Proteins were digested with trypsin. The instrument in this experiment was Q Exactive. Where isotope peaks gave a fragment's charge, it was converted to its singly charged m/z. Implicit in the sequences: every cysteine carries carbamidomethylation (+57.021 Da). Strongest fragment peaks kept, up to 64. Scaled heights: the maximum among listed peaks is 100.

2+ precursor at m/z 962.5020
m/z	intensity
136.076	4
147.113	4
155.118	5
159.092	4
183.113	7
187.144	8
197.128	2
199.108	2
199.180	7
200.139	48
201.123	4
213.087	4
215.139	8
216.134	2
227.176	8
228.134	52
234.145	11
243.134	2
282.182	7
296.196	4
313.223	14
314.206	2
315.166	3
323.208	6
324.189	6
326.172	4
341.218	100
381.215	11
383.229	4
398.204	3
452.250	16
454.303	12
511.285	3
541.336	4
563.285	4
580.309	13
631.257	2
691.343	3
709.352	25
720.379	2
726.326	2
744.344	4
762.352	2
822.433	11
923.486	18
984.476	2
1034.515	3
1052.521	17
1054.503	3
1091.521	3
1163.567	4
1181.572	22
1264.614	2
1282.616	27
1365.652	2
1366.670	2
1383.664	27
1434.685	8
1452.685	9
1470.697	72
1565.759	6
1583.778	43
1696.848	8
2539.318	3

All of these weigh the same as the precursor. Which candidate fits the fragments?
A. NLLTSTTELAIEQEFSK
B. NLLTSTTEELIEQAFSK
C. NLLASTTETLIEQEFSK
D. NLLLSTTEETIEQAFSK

D. Count of matched b and y ions: 7 for A, 11 for B, 7 for C and 18 for D.

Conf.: firm, 99%
Annotation: 341.218 b3+ | 1470.697 y13+ | 228.134 b2+ | 200.139 a2+ | 1583.778 y14+ | 1383.664 y12+ | 1282.616 y11+ | 709.352 y6+ | 1181.572 y10+ | 923.486 y8+ | 1052.521 y9+ | 452.250 y4+ | 313.223 a3+ | 580.309 y5+ | 454.303 b4+ | 381.215 y3+ | 234.145 y2+ | 822.433 y7+ | 1452.685 y13-H2O+ | 215.139 int. TI | 187.144 int. TI-CO | 227.176 int. LL | 199.180 int. LL-CO | 183.113 int. LS-H2O | 324.189 b3-NH3+ | 1565.759 y14-H2O+ | 323.208 b3-H2O+ | 147.113 y1+ | 563.285 y5-NH3+ | 541.336 b5+ | 1163.567 y10-H2O+ | 296.196 int. LLS-H2O | 201.123 int. LS | 1034.515 y9-H2O+ | 691.343 y6-H2O+ | 1365.652 y12-H2O+ | 314.206 int. LLS | 216.134 y2-H2O+ | 197.128 int. TI-H2O | 243.134 int. IE | 1264.614 y11-H2O+